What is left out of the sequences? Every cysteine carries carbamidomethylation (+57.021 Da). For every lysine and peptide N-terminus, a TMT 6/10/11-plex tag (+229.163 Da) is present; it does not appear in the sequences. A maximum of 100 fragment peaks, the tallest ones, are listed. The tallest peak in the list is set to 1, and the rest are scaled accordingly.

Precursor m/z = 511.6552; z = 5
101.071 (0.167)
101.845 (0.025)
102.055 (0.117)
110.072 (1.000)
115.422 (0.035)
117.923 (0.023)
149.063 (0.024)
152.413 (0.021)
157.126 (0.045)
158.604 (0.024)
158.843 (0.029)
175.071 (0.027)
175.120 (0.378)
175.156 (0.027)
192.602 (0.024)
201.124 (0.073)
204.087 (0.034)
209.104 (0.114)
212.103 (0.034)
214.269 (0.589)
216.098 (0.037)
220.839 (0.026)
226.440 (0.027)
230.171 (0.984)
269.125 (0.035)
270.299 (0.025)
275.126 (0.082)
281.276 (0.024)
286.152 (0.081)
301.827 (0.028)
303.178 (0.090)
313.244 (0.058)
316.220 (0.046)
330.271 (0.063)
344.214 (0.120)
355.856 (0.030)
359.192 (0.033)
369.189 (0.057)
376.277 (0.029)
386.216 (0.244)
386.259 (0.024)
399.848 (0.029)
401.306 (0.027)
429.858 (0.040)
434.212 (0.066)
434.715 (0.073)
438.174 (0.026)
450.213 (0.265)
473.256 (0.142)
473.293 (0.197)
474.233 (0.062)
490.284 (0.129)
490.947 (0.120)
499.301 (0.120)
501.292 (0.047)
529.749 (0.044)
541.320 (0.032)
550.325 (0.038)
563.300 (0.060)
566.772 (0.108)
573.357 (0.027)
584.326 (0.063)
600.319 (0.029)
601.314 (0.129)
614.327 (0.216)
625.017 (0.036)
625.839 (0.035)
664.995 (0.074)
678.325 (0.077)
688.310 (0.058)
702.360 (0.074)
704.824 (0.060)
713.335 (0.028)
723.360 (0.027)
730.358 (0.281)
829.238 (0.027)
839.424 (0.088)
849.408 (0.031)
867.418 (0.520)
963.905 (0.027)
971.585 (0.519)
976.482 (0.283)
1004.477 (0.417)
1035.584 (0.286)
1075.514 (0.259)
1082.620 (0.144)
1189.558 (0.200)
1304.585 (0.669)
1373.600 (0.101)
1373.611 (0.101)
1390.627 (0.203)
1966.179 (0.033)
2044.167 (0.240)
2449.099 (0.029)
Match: NEQEHHAGGDSQKDIM[+15.9949]QR
Certainty: confident
Could also be: none found
Formula: C98[13C]8H170N32[15N]2O37S
Cleavages seen: 16 of 17
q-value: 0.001
From protein: N-acetylgalactosaminyltransferase 7 (GALNT7, Q86SF2)
Species: Homo sapiens
Fragment matches:
- 101.071: imm Q
- 102.055: imm E
- 110.072: imm H
- 175.120: y1
- 209.104: int. HA
- 216.098: int. SQ
- 230.171: intact tag
- 275.126: int. HH
- 286.152: y2-NH3
- 303.178: y2
- 316.220: a1
- 344.214: b1
- 386.216: y3-CH4SO
- 434.212: b5(2+)
- 434.715: b5(2+) 13C
- 450.213: y3
- 473.256: b2
- 473.293: int. KD
- 499.301: y4-CH4SO
- 529.749: b7-NH3(2+)
- 563.300: y4
- 566.772: b8(2+)
- 573.357: int. SQK
- 601.314: b3
- 614.327: y5-CH4SO
- 625.839: y8(2+)
- 678.325: y5
- 702.360: b15(3+)
- 713.335: b4-NH3
- 730.358: b4
- 839.424: a5
- 849.408: b5-H2O
- 867.418: b5
- 971.585: y6-CH4SO
- 976.482: a6
- 1004.477: b6
- 1035.584: y6
- 1075.514: b7
- 1189.558: b9
- 1304.585: b10
- 1373.600: b11-H2O

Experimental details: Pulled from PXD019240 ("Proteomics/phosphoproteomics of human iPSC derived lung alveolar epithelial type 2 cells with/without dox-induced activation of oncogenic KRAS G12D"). The biological source of the sample is Homo sapiens. Recorded for this sample: strain: iPSC line with NKX2-1 GFP and SFTPC tdTomato reporters; material: iPSC-derived alveolar epithelial type 2 cells; genotype: doxycycline-inducible KRAS G12D in AAVS1; extract: whole proteome; tmt mix: doxycycline vs vehicle. Proteolytic enzyme: trypsin. The instrument used was Q Exactive HF-X. These are deconvoluted peaks, so an ion of higher charge, the precursor included, can appear at its 1+ m/z.